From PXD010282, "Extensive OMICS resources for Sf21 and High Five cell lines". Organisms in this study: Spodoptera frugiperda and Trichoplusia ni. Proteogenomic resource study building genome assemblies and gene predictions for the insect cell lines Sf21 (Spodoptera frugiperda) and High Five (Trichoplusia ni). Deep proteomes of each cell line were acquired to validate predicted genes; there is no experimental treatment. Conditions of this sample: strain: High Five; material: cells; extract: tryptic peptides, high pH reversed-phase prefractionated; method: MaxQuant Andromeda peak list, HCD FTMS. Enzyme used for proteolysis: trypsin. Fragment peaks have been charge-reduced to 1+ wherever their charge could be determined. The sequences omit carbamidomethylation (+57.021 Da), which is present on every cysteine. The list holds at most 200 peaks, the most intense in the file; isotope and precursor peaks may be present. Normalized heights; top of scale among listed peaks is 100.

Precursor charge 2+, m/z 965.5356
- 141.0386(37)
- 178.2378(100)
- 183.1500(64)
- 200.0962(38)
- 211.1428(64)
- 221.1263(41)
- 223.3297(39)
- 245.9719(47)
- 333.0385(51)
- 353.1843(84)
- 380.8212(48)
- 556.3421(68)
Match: [Gln->pyro-Glu]-QAVAPLLQDVINEPALQK
Reliability: 60%
Labelled peaks:
- b4, 353.18
- y5, 556.34